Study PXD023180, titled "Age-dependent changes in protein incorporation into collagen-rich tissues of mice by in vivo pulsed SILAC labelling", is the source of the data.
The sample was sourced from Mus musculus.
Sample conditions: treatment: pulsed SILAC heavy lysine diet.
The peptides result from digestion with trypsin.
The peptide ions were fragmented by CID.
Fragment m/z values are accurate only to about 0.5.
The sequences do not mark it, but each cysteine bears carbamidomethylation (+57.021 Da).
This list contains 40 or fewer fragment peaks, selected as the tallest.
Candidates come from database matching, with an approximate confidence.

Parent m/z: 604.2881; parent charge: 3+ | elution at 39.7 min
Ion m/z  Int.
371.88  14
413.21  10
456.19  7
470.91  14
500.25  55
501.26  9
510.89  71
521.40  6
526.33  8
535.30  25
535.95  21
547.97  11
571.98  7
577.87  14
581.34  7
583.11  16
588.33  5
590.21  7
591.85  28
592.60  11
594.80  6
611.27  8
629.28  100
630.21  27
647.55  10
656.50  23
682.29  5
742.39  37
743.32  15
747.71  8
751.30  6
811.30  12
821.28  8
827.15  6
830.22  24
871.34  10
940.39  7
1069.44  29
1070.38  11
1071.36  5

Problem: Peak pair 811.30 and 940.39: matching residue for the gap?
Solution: Gap 129.09: glutamate (E), residue mass 129.04.

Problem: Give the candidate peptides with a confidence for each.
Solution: ASGEHVTEEEIESLM[Oxidation]K[Label:13C(6)]
Probability: 0.99
Could also be: none

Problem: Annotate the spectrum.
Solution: y(3) = 413.21; y(4) = 500.25; y(5) = 629.28; y(6) = 742.39; y(6)++ = 371.88; y(7) = 871.34; y(14)++ = 827.15; b(6) = 581.34; b(7) = 682.29; b(8) = 811.30; b(9) = 940.39; b(9)++ = 470.91; b(10) = 1069.44; b(10)++ = 535.30; b(11)++ = 591.85; b(15)++ = 830.22; y(5)-H2O = 611.27; b(10)-H2O++ = 526.33; b(12)++ or y(11)-H2O++ = 656.50; y(4) M+1 = 501.26; y(5) M+1 = 630.21; y(6) M+1 = 743.32; b(10) M+1 = 1070.38

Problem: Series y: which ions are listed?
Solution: y3, y4, y5, y6, y7 and y14.

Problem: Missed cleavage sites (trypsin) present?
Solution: Count: 0.